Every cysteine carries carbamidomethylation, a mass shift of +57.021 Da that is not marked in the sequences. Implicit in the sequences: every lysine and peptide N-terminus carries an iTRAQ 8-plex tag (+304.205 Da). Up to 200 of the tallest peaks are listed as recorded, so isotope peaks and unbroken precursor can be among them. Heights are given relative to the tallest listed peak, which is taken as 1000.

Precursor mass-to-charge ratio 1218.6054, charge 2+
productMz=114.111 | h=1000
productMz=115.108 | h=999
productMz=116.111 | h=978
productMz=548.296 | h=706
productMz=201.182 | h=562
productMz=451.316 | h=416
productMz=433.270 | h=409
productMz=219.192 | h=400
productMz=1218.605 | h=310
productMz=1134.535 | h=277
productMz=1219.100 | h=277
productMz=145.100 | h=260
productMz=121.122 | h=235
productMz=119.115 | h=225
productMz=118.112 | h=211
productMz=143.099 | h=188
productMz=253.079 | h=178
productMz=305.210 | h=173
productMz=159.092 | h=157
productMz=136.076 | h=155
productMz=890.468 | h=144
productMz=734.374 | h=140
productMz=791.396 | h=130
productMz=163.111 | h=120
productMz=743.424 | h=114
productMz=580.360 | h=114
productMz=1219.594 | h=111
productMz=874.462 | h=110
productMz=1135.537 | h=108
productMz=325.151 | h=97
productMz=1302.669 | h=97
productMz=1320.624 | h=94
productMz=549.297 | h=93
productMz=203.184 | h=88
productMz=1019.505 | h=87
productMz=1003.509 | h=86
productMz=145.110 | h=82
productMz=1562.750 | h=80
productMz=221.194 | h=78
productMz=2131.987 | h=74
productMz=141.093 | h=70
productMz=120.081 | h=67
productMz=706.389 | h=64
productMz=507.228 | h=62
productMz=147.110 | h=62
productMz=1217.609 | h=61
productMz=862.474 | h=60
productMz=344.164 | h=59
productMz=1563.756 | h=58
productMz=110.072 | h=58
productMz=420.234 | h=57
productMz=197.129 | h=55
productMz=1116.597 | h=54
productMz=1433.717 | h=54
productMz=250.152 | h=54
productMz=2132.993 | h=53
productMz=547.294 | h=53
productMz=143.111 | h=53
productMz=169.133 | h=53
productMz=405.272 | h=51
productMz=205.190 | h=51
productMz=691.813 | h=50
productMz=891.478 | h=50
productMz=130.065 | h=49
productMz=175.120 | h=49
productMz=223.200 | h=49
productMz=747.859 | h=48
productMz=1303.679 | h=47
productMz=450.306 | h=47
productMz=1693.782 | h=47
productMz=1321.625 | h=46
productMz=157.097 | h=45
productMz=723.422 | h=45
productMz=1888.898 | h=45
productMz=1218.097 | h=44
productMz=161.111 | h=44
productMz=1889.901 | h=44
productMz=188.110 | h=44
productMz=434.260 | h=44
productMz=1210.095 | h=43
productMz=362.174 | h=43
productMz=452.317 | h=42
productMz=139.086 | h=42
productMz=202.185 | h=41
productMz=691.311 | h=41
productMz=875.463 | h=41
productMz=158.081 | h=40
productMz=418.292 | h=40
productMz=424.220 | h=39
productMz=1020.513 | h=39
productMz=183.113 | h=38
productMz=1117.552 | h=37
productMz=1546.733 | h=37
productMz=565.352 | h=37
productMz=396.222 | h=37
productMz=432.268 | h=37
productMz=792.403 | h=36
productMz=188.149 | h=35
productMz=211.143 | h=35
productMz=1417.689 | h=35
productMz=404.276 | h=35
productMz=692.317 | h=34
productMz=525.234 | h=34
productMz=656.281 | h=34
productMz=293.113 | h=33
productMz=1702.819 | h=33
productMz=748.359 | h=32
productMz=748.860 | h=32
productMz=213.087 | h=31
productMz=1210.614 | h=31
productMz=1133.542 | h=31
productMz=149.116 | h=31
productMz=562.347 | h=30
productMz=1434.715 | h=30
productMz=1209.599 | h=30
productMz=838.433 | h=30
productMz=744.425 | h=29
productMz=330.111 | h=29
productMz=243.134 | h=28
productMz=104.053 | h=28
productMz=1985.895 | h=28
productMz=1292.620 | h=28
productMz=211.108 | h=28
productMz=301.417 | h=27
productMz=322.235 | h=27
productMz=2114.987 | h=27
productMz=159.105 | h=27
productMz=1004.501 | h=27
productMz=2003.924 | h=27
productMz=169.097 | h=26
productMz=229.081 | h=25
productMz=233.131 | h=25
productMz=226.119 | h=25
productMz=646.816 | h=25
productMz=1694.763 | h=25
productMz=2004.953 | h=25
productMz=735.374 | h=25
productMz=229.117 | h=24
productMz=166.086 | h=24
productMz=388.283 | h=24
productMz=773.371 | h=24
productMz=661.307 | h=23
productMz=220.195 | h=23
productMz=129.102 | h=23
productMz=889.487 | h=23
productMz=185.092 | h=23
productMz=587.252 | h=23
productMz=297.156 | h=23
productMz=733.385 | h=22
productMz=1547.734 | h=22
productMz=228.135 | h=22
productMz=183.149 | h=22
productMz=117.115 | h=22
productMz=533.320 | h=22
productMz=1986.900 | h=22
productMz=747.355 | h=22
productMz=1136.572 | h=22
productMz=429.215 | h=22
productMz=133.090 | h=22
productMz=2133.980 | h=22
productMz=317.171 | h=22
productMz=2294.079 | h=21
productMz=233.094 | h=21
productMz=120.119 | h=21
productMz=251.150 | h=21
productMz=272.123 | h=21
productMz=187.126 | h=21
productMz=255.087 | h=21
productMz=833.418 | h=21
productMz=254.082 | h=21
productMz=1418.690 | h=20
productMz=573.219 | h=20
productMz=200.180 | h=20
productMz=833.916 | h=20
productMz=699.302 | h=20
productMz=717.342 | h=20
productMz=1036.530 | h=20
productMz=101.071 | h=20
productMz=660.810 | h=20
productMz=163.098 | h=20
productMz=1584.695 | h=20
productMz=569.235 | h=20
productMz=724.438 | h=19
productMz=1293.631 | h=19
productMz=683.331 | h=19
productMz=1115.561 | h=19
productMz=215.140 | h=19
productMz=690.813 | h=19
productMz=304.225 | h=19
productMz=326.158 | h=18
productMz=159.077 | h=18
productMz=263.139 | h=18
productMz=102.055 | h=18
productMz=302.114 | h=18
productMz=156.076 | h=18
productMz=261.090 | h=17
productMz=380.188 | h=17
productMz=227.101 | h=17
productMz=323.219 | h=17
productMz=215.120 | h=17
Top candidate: QDWGVEDWLEMYEK
Estimated confidence: 99%
Modifications: only the fixed ones | Calculated monoisotopic mass: 2435.1929 Da | Mass error: +1.4 ppm | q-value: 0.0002 | Protein: Putative thiopurine S-methyltransferase isoform X1 (C7M84_021880, A0A423UBD6) | Position in protein: 68-81
Peak labels: 114.111 reporter ion, 115.108 reporter ion, 116.111 reporter ion, 548.296 b2, 451.316 y1, 433.270 b1, 1218.605 precursor++, 1134.535 b7, 1219.100 precursor++ isotope, 121.122 reporter ion, 119.115 reporter ion, 118.112 reporter ion, 305.210 intact tag, 159.092 imm. W, 136.076 imm. Y, 890.468 b5, 734.374 b3, 791.396 b4, 743.424 y3, 580.360 y2, 1219.594 precursor++ 2nd isotope, 874.462 y4, 1135.537 b7 isotope, 1302.669 y7, 1320.624 b8, 549.297 b2 isotope, 1019.505 b6, 1003.509 y5, 1562.750 b10, 706.389 a3, 862.474 a5, 1563.756 b10 isotope, 1116.597 y6, 1433.717 b9, 405.272 a1, 891.478 b5 isotope, 1303.679 y7 isotope, 1693.782 b11, 1321.625 b8 isotope, 157.097 GV internal, 1888.898 y12, 1889.901 y12 isotope, 1210.095 precursor-H2O++ isotope, 452.317 y1 isotope, 875.463 y4 isotope, 1020.513 b6 isotope, 1546.733 y9, 792.403 b4 isotope, 1417.689 y8, 293.113 YE internal, 1702.819 y11, 562.347 y2-H2O, 1434.715 b9 isotope, 1209.599 precursor-H2O++, 744.425 y3 isotope, 243.134 LE internal, 104.053 imm. M, 1985.895 b13, 1292.620 a8, 211.108 VE-H2O internal, 2003.924 y13, 735.374 b3 isotope, 229.117 VE internal, 129.102 GV-CO internal, 1547.734 y9 isotope, 117.115 reporter ion, 1986.900 b13 isotope, 429.215 WLE internal, 233.094 EM-CO internal, 120.119 reporter ion, 1418.690 y8 isotope, 717.342 b3-NH3, 101.071 imm. Q, 1293.631 a8 isotope, 215.140 LE-CO internal, 102.055 imm. E, 302.114 DW internal, 261.090 EM internal

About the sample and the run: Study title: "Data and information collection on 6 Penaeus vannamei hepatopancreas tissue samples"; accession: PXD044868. Organism(s): Penaeus vannamei. Recorded for this sample: material: hepatopancreas; treatment: white spot syndrome virus infection; time: 12 h post infection. Peptides were generated by digestion with trypsin. The instrument used was Q Exactive HF.